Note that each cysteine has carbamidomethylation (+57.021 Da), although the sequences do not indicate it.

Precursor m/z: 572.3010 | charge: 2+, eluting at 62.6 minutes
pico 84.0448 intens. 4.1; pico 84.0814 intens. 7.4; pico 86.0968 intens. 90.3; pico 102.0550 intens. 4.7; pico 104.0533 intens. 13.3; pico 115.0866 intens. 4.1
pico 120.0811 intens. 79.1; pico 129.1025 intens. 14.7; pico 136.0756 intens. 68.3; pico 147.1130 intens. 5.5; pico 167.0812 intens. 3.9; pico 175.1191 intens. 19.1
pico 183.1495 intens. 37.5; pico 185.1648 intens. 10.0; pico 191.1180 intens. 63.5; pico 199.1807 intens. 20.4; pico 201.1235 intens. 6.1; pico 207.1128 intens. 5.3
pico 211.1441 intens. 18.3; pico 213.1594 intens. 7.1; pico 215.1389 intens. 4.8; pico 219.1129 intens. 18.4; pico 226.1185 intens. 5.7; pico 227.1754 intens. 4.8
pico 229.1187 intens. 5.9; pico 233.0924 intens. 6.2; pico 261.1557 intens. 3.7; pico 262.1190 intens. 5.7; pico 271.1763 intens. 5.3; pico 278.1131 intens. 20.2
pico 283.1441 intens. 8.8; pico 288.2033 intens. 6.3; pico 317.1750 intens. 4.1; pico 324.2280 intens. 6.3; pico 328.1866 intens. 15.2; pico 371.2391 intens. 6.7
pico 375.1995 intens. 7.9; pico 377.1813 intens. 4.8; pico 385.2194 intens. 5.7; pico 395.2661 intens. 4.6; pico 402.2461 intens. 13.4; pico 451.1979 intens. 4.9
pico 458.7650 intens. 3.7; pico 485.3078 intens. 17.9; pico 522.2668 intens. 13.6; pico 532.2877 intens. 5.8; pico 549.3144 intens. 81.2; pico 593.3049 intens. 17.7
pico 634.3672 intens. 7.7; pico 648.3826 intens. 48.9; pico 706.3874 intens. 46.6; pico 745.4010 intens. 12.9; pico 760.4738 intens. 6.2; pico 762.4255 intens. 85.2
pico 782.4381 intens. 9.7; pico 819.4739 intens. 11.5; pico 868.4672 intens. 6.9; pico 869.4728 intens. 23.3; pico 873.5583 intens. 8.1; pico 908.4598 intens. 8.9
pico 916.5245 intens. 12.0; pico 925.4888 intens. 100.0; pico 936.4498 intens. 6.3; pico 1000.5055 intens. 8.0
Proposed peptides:
- AFYNVFNLR (99%)
Modifications: none; Elemental formula: C55H78N14O13; Precursor mass error: +0.1 ppm; Intensity explained: 62%; Backbone bonds with an ion: 7 of 8; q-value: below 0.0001; Measured neutral mass: 1142.587 Da
Peak labels: 175.1191 y1, 288.2033 y2, 402.2461 y3, 549.3144 y4, 648.3826 y5, 762.4255 y6, 925.4888 y7, 219.1129 b2, 271.1763 y2-NH3, 385.2194 y3-NH3, 532.2877 y4-NH3, 745.4010 y6-NH3, 908.4598 y7-NH3, 191.1180 a2, 262.1190 FN internal, 278.1131 YN internal, 377.1813 YNV internal, 86.0968 L/I immonium, 120.0811 F immonium, 136.0756 Y immonium
Further peaks fit a co-eluting peptide: LLPILAFNNK (2+, m/z 571.85): 147.1130 y1, 227.1754 b2, 261.1557 y2, 324.2280 b3, 375.1995 y3, 522.2668 y4, 593.3049 y5, 706.3874 y6, 819.4739 y7, 916.5245 y8

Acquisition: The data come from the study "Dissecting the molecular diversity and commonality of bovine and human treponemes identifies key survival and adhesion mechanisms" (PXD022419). Conditions of this sample: organism: Treponema phagedenis; material: cell pellet. Digestion was done with trypsin. These spectra were measured on Q Exactive.